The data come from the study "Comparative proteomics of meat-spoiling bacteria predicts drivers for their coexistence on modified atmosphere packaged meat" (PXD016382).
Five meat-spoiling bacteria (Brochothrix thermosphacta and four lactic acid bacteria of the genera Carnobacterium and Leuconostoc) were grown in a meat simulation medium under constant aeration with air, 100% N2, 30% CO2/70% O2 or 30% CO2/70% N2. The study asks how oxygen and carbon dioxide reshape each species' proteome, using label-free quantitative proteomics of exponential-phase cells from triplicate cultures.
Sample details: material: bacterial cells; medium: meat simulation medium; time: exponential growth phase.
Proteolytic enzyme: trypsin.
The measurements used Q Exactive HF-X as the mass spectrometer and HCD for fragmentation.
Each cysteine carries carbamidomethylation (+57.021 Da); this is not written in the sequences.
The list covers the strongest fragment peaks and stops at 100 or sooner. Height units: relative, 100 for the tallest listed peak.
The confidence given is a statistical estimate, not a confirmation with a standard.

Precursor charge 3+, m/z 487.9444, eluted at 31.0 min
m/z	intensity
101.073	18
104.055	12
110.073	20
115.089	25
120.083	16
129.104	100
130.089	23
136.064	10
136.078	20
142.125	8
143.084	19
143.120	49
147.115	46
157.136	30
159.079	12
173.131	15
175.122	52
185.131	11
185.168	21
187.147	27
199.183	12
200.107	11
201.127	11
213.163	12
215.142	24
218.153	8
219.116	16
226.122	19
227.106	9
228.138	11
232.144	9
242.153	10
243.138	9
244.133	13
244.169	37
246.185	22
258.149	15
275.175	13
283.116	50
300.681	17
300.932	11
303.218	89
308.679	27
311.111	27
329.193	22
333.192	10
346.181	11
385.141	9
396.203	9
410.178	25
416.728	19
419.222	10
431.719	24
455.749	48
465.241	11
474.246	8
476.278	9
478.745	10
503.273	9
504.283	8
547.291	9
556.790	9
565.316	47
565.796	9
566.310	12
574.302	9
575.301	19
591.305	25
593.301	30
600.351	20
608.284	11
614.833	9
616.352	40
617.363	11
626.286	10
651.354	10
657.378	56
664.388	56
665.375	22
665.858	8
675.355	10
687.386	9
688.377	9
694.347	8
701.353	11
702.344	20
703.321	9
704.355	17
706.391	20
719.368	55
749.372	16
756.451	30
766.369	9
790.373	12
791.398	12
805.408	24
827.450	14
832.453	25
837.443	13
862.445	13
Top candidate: DKYSVIVGPNNKK (90%)
Modifications: none; Elemental formula: C65H108N18O20; Calculated monoisotopic mass: 1460.7987 Da; Share of listed intensity explained: 22%; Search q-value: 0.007; Residues whose order the peaks leave open: D1-K2, Y3-V5, P9-K12
Peak assignments:
m/z 129.104: y1-H2O+
m/z 130.089: y1-NH3+
m/z 136.078: immonium Y
m/z 147.115: y1+
m/z 226.122: b2-H2O+
m/z 227.106: b2-NH3+
m/z 244.133: b2+
m/z 300.681: y5++
m/z 329.193: y6++
m/z 593.301: b5+
m/z 600.351: y5+
m/z 657.378: y6+
m/z 688.377: b6-H2O+
m/z 706.391: b6+
m/z 756.451: y7+
Probable second peptide in the scan: M(ox)YVFDKR (2+, m/z 487.75): y1+ 175.122, y2+ 303.218, b2+ 311.111, b3+ 410.178, y4+ 565.316, y5+ 664.388, y6+ 827.450